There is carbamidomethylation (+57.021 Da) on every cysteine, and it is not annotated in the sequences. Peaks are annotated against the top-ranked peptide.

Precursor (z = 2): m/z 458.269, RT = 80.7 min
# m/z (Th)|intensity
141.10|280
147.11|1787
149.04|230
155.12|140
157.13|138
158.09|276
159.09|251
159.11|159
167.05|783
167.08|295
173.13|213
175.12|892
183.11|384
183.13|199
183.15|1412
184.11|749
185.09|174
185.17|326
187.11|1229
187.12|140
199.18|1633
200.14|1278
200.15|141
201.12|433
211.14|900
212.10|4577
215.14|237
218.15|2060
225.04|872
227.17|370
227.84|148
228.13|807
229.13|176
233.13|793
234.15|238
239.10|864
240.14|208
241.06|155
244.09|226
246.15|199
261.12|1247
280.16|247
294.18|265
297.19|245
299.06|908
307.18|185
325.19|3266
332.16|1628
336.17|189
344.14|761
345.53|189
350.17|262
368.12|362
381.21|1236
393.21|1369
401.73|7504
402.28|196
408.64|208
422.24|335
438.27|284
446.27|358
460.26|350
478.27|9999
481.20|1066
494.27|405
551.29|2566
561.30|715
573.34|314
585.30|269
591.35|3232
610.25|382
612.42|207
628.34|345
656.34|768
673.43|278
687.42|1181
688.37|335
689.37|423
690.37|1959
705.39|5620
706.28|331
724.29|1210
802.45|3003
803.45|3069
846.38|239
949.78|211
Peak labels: 478.27 is y4; 401.73 is y7(2+); 705.39 is y6; 212.10 is internal PN; 325.19 is b3; 591.35 is y5; 803.45 is y7 M+1; 802.45 is y7; 218.15 is y2; 147.11 is y1; 332.16 is internal PYA; 183.15 is a2; 393.21 is y7-17(2+); 200.14 is y2-18; 261.12 is internal PY; 381.21 is y3; 211.14 is b2; 228.13 is internal NL; 233.13 is internal PY-28; 656.34 is internal PNLPYA; 184.11 is internal PN-28; 201.12 is y2-17; 460.26 is y4-18; 688.37 is y6-17; 422.24 is internal PNLP; 438.27 is b4; 585.30 is internal PNLPY; 297.19 is a3; 307.18 is b3-18
Rank 1: LPNLPYAK
Conf.: 0.99
Not ruled out: none found
Modifications: none | Elemental formula: C44H70N10O11 | Theoretical neutral mass: 914.5226 Da | Bond coverage: 7 of 7 | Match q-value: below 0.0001 | Species: Bdellovibrio bacteriovorus | Observed mass: 914.523 Da | Residues whose order the peaks leave open: none

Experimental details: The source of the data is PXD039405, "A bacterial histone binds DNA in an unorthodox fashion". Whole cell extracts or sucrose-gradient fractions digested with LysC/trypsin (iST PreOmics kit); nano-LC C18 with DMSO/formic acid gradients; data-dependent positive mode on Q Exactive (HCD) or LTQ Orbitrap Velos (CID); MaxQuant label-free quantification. Sample details: organism: Bdellovibrio bacteriovorus; material: cells; extract: whole cell extract; method: Q Exactive, HCD, 120 min gradient. The proteins underwent trypsin digestion. The fragmentation method was HCD.